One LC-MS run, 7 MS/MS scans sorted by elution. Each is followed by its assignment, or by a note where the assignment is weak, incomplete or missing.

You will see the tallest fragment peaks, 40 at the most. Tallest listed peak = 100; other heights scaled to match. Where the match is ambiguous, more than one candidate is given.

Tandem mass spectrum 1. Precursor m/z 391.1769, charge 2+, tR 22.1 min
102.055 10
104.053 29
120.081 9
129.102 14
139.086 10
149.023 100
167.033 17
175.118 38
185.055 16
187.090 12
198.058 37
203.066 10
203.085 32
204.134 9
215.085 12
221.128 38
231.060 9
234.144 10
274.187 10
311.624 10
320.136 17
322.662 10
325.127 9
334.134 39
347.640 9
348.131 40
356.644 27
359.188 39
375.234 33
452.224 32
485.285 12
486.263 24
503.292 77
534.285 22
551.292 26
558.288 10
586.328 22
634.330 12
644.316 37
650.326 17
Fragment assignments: none
Proposed sequence: unidentified

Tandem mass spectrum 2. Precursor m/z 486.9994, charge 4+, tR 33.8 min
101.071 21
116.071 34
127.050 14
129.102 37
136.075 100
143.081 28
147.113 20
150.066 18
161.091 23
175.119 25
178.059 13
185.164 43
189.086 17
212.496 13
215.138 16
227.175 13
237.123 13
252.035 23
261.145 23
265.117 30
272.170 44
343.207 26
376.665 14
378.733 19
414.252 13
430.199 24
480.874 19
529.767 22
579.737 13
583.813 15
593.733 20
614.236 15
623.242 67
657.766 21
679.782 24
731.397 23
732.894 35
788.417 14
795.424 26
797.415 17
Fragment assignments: none
Proposed sequence: no confident match

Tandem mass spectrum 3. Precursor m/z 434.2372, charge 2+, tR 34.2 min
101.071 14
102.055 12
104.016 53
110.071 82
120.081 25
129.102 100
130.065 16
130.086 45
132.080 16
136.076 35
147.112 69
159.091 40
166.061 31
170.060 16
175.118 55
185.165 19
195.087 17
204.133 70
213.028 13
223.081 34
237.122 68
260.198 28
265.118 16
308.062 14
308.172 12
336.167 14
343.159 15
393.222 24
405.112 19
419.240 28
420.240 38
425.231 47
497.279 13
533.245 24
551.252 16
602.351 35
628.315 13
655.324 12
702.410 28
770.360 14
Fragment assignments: none
Proposed sequence: none found

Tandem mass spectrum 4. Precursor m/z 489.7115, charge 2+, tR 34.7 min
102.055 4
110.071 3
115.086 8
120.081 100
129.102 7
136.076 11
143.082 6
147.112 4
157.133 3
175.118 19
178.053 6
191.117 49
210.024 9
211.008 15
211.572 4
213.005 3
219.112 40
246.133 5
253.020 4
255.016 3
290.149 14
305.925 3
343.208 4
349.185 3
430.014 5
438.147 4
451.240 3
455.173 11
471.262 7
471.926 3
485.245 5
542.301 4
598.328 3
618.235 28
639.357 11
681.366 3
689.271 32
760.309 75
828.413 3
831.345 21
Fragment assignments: none
Proposed sequence: no peptide assigned

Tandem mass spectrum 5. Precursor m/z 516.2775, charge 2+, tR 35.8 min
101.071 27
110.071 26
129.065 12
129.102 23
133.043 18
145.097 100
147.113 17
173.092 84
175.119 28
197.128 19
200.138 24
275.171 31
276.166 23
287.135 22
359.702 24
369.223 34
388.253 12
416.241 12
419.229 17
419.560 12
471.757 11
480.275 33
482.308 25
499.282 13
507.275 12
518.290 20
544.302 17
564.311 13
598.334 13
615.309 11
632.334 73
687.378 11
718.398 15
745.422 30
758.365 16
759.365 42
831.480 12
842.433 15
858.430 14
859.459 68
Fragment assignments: {"175.119": "y1 +R", "276.166": "y2 +T", "518.290": "y4 +LE", "632.334": "y5 +N", "745.422": "y6 +I", "859.459": "y7 +N", "173.092": "b2 +TA", "287.135": "b3 +N", "615.309": "y5-NH3", "842.433": "y7-NH3", "145.097": "a2", "507.275": "prec-H2O++"}
Proposed sequence: TANINLETR (probable)

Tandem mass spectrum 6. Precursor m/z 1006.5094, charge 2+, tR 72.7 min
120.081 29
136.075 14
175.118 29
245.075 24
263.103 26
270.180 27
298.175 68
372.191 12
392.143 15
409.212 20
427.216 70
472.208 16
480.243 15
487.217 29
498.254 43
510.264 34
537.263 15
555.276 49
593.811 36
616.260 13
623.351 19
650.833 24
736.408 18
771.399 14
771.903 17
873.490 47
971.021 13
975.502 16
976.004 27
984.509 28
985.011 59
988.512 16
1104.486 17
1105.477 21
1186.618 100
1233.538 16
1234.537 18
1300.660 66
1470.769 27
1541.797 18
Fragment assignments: none
Proposed sequence: unidentified

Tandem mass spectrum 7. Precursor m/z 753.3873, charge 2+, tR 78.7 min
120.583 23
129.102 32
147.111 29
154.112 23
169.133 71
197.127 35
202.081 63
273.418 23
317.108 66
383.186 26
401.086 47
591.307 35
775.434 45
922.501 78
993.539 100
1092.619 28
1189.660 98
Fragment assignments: {"147.111": "y1 +K", "775.434": "y7", "922.501": "y8 +F", "993.539": "y9 +A", "1189.660": "y11 +PV", "202.081": "b2 +SN", "317.108": "b3 +D", "129.102": "y1-H2O", "169.133": "int PV-CO", "197.127": "int PV", "383.186": "int DPVA"}
Proposed sequence: SNDPVAFALAEMLK (secure)

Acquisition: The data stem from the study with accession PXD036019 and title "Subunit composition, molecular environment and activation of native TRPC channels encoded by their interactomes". The study's record names Mus musculus and Rattus norvegicus. Sample conditions: material: brain plasma membrane-enriched fraction; genotype: TRPC1 knockout; treatment: affinity purification with anti-TRPC1 antibodies (1A+1B); extract: solubilised in ComplexioLyte CL-91. Digestion enzyme: trypsin.